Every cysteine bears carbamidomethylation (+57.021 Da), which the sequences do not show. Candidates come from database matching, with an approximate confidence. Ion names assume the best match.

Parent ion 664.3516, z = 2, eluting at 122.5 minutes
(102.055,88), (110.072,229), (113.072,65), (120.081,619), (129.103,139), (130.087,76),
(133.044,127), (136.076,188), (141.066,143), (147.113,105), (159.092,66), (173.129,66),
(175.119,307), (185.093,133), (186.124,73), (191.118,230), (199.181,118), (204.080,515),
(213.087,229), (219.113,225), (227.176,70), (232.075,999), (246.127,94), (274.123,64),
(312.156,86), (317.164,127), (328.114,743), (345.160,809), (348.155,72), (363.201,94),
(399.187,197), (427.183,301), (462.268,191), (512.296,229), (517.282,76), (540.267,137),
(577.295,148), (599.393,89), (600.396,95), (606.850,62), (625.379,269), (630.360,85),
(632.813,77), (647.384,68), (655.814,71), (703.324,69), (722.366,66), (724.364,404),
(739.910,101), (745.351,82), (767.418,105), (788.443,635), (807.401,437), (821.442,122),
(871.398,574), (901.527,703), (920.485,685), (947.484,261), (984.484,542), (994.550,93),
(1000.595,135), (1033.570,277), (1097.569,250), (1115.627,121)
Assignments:
110.072 → Imm-H
136.076 → Imm-Y
175.119 → y1
185.093 → a2
213.087 → b2
312.156 → int PDV
328.114 → b3
399.187 → a4
427.183 → b4
512.296 → y4
540.267 → b5
577.295 → b10++
625.379 → y5
703.324 → b6
788.443 → y6
901.527 → y7
1000.595 → y8
1115.627 → y9
Peptide matches:
- DPDVLYISLHR (near certain)
Modified residues: none | Elemental formula: C60H94N16O18 | Theoretical neutral mass: 1326.6932 Da | Mass error: -3.4 ppm | Cleavages seen: 7 of 10 | Neutral mass: 1326.689 Da | Order taken from the database: D1-P2, S8-H10

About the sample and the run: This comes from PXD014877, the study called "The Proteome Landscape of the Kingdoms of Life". The protease here was trypsin. The peptide ions were fragmented by HCD; the mass spectrometer was Q Exactive.